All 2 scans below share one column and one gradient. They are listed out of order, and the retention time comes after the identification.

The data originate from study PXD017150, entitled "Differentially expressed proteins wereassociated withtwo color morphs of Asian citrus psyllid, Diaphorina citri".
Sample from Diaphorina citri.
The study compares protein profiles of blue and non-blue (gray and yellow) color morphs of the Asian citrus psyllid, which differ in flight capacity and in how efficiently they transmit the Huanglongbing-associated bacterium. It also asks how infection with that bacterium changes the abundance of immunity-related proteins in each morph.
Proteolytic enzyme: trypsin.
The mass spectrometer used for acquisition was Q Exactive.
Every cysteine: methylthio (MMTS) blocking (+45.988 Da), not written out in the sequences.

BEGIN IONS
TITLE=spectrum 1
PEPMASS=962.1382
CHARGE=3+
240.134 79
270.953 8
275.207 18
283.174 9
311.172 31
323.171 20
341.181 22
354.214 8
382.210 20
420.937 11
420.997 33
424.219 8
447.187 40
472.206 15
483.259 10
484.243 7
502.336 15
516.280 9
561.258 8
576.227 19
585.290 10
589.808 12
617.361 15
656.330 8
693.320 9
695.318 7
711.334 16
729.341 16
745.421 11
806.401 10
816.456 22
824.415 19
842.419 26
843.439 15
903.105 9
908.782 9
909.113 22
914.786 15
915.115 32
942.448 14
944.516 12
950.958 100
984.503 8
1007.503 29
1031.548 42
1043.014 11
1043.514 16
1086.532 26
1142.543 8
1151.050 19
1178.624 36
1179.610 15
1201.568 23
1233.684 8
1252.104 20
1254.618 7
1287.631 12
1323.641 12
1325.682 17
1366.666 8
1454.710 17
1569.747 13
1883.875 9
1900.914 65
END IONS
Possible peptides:
1. AAPAATTESALPSFDEFFSQAQDNIKK: 99%
Peak assignments:
mz,ion
240.13,b(3)
275.21,y(2)
283.17,a(4)
311.17,b(4)
341.18,int. PAAT
354.21,a(5)
382.21,b(5)
447.19,int. PSFD
483.26,b(6)
502.34,y(4)
516.28,y(9) 2+
576.23,int. PSFDE
589.81,y(10) 2+
617.36,y(5)
745.42,y(6)
816.46,y(7)
914.79,y(25) 3+
915.12,y(25) 3+ isotope
942.45,y(16)-NH3 2+
944.52,y(8)
950.96,y(16) 2+
984.50,b(11)
1007.50,y(17) 2+
1031.55,y(9)
1043.01,y(18) 2+
1043.51,y(18) 2+ isotope
1086.53,y(19) 2+
1142.54,y(20)-NH3 2+
1151.05,y(20) 2+
1178.62,y(10)
1201.57,y(21) 2+
1252.10,y(22) 2+
1287.63,y(23) 2+
1325.68,y(11)
1454.71,y(12)
1569.75,y(13)
1883.88,y(16)-NH3
1900.91,y(16)
Elution time: 66.6 minutes

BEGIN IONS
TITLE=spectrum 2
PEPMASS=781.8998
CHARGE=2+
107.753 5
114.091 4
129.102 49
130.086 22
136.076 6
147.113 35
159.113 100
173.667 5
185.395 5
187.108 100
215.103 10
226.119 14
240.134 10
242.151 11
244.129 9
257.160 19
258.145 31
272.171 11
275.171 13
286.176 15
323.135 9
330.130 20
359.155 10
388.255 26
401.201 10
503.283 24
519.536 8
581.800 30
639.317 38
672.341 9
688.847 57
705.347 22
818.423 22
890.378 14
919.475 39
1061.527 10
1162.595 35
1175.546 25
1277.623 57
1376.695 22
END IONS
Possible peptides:
1. SVVN[Deamidated]DKTLSDDLQK: 99%
Peak assignments:
mz,ion
129.10,y(1)-H2O
130.09,y(1)-NH3
147.11,y(1)
159.11,a(2)
187.11,b(2)
215.10,int. VN[Deamidated]
242.15,int. LQ
244.13,int. DK
257.16,y(2)-H2O
258.15,y(2)-NH3
275.17,y(2)
286.18,b(3)
330.13,int. VN[Deamidated]D
359.16,int. N[Deamidated]DK
388.26,y(3)
401.20,b(4)
503.28,y(4)
581.80,y(10) 2+
639.32,y(11) 2+
688.85,y(12) 2+
705.35,y(6)
818.42,y(7)
919.48,y(8)
1162.60,y(10)
1175.55,b(11)
1277.62,y(11)
1376.70,y(12)
Elution time: 30.7 minutes